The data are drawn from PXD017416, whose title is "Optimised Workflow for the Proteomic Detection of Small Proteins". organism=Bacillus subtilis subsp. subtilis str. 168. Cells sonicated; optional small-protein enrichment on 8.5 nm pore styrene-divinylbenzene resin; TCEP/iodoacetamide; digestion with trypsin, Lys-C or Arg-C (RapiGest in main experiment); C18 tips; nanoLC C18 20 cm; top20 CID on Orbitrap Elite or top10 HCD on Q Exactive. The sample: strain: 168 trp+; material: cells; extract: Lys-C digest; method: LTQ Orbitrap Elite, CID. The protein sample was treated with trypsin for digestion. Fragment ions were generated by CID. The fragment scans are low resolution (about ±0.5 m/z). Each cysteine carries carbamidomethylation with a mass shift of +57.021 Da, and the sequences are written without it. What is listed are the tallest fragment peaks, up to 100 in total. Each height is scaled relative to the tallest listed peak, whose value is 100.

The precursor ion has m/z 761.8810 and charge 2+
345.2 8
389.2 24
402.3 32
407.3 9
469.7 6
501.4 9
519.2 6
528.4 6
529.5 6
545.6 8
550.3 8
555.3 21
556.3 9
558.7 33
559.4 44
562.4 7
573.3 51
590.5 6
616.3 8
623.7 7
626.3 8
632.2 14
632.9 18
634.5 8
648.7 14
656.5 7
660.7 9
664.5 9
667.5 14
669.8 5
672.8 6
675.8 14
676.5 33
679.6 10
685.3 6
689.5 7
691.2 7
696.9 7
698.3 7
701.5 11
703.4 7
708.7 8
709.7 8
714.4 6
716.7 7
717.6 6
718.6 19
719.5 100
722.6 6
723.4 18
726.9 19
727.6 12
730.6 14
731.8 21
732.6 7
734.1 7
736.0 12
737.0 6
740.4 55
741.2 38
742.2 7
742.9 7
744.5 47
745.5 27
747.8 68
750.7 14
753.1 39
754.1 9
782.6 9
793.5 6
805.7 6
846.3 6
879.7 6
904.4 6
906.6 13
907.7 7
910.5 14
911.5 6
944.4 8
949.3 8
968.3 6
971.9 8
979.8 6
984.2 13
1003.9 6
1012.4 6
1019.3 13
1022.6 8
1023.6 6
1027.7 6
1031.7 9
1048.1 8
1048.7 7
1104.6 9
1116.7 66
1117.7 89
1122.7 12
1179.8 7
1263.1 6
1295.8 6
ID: [Carbamyl]-ESFPLNQYVGPTK
Conf.: very likely
Runners-up: none
Elemental formula: C69H103N17O22 | Calculated mass: 1521.7464 Da | Bonds covered: 6 of 12 | Species: Bacillus subtilis | Residues whose order the peaks leave open: E1-F3, P4-L5, N6-Q7, P11-K13
Fragment ions: 345.2 -> y3+; 402.3 -> y4+; 501.4 -> y5+; 664.5 -> y6+; 906.6 -> y8+; 1116.7 -> y10+; 558.7 -> y10++; 407.3 -> b3+; 1022.6 -> b8+; 389.2 -> b3-H2O+; 714.4 -> b6-NH3+; 1104.6 -> b9-NH3+; 753.1 -> p-H2O++; 907.7 -> y8+ iso1; 1023.6 -> b8+ iso1